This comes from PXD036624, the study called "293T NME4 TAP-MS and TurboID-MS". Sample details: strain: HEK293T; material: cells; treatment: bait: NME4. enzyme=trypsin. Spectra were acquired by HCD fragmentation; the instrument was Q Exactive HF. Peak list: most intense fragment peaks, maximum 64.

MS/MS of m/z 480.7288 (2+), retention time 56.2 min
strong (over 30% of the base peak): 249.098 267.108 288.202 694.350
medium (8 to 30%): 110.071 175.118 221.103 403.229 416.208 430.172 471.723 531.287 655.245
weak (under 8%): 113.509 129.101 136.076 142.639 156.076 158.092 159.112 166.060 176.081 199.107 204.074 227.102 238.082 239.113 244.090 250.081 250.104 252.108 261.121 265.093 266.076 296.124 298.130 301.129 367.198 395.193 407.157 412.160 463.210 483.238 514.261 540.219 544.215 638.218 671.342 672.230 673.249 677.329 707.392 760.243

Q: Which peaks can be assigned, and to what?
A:
imm H: 110.071
imm Y: 136.076
y1-NH3+: 158.092
y1+: 175.118
a2+: 239.113
internal QD: 244.090
b2-H2O+: 249.098
b2+: 267.108
y2+: 288.202
internal HY: 301.129
y3+: 403.229
internal YQD: 407.157
b3-H2O+: 412.160
y6++: 416.208
b3+: 430.172
prec-H2O++: 471.723
y4-NH3+: 514.261
y4+: 531.287
b4-H2O+: 540.219
internal HYQD: 544.215
b5-H2O+: 655.245
b5+: 673.249
y5-NH3+: 677.329
y5+: 694.350

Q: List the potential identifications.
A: EHYQDLR
How sure: almost certain

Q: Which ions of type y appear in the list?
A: y1, y2, y3, y4, y5 and y6.

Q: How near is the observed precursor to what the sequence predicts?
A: Error -3.2 ppm vs. calculated m/z 480.7303.

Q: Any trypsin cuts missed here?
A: None.